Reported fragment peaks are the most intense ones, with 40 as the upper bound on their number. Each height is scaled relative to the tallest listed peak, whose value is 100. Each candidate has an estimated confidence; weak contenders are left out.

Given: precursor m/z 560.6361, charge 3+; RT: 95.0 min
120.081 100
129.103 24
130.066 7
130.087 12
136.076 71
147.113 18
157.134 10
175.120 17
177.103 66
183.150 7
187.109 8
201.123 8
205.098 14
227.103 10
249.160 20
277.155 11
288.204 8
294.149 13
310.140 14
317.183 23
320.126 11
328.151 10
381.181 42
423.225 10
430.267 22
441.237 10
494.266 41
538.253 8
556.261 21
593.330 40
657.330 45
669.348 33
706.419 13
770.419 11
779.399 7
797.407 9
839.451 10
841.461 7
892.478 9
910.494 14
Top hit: LPETIDLGALYLSM[Oxidation]K
Chance of being right: 99%
Not ruled out: none
Elemental formula: C76H126N16O24S
Monoisotopic mass: 1678.8852 Da
Precursor mass error: +0.8 ppm
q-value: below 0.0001
Protein match: Pleckstrin (PLEK, P08567)
Taxon: Homo sapiens
Observed mass: 1678.886 Da
Order not shown by the fragments: L1-T4, I5-D6, L7-G8
Fragment assignments: [(129.103, "y(1)-18"), (130.087, "y(1)-17"), (136.076, "imm Y"), (147.113, "y(1)"), (183.150, "a(2)"), (201.123, "internal-LS"), (227.103, "internal-PE"), (249.160, "internal-LY-28"), (277.155, "internal-LY"), (294.149, "y(2)"), (310.140, "internal-PET-18"), (317.183, "y(3)-64"), (328.151, "internal-PET"), (381.181, "y(3)"), (423.225, "b(4)-18"), (430.267, "y(4)-64"), (441.237, "b(4)"), (494.266, "y(4)"), (556.261, "internal-PETID"), (593.330, "y(5)-64"), (657.330, "y(5)"), (669.348, "b(6)"), (706.419, "y(6)-64"), (770.419, "y(6)"), (839.451, "b(8)"), (892.478, "b(9)-18"), (910.494, "b(9)")]

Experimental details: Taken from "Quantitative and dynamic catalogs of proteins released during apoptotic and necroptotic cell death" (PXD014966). Organism(s): Homo sapiens. Conditions of this sample: time: 1 h; method: label-free. Proteolytic enzyme: trypsin. Fragmentation type: HCD.